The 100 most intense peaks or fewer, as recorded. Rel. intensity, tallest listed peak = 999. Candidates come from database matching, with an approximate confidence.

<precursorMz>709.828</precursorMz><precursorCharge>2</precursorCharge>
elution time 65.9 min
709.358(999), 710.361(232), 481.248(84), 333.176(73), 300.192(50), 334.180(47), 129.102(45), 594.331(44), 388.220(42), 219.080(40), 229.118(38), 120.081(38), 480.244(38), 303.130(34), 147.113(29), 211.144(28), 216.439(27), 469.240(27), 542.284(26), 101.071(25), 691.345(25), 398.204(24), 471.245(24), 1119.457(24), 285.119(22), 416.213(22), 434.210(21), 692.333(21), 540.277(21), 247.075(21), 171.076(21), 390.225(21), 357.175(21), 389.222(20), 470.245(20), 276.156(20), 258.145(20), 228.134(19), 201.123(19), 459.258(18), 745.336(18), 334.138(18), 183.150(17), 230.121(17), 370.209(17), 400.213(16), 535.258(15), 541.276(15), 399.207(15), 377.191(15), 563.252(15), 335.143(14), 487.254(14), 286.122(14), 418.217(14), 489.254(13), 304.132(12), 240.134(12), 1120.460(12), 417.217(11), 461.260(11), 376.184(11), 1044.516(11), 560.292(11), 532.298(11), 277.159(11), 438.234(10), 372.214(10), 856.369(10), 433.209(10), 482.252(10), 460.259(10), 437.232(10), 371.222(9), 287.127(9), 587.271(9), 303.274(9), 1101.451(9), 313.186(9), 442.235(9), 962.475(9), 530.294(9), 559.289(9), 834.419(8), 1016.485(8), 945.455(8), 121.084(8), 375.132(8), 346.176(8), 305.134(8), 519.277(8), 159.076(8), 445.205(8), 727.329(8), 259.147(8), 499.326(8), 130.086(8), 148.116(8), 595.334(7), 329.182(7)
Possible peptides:
#1 DMQGTEEEKAPLA [80%]
Measured neutral mass: 1417.641 Da
Marked peaks:
- imm Q, 101.071
- a_2, 219.080
- b_2, 247.075
- y_3, 300.192
- y_7-H2O++, 370.209
- y_4, 371.222
- b_3, 375.132
- y_5, 499.326
- y_10, 1044.516
- b_10-H2O, 1101.451
- b_10, 1119.457
- b_10 M+1, 1120.460

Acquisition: Sample source (organism): Homo sapiens. Non-targeted proteomics of post-mortem brain tissue from Parkinson's disease patients with a GBA1 mutation, idiopathic Parkinson's disease patients and matched controls. The study asks how protein levels and pathways differ between these groups across five brain regions. Sample details: material: brain tissue; clinical group: control. The digest was prepared with trypsin. The fragmentation method was HCD, and the measurements were made on Q Exactive HF.